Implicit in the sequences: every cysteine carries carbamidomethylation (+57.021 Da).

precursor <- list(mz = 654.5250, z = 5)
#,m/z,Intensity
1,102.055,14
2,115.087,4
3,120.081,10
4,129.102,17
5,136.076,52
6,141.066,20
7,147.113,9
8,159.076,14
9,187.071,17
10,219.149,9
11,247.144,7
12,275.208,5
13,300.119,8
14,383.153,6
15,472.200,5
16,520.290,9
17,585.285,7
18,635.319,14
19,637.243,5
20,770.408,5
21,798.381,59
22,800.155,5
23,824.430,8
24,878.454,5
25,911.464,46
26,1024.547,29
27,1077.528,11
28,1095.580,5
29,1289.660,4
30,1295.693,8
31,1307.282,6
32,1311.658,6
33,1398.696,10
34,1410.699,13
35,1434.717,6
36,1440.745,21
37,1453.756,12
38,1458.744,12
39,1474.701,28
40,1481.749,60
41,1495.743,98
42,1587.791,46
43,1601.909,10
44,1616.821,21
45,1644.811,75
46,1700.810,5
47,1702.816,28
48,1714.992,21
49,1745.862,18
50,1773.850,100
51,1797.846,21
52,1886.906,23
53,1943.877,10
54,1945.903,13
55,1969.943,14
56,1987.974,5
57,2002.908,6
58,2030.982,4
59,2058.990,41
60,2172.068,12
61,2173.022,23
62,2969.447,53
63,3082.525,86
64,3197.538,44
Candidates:
  ADITGRYSNRLYAYEPSDTALLYDNMKK: confident, 99%
Formula: C144H222N38O47S
Precursor mass error: +0.5 ppm
Bonds covered: 17 of 27
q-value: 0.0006
Stretches of unproven order: T4-Y12, D18-T19, N25-M26
Peak assignments:
ion	m/z
b15	1773.85
y13	1495.74
y26	3082.53
b14	1644.81
b13	1481.75
y6	798.38
y25	2969.45
imm(Y)	136.08
y7	911.46
y27	3197.54
y8	1024.55
a14	1616.82
a15	1745.86
y1-H2O	129.10
b2	187.07
a2	159.08
imm(E)	102.06
y5	635.32
b12	1410.70
a13	1453.76
y12	1398.70
y4	520.29
y1	147.11
internal-PSD	300.12
internal-PSDTAL	585.29
y11	1311.66
internal-PSDTA	472.20
y9	1095.58
y2	275.21

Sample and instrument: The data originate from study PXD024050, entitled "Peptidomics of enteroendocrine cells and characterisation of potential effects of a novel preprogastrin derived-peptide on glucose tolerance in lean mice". Species of origin: Mus musculus. FACS-sorted cells or tissue homogenised in 6 M guanidine HCl, 80% acetonitrile precipitation, HLB µElution SPE, reduction and alkylation; nano-flow LC-MS/MS on Q Exactive Plus, data-dependent acquisition, PEAKS identification. Peptides were generated by digestion with trypsin.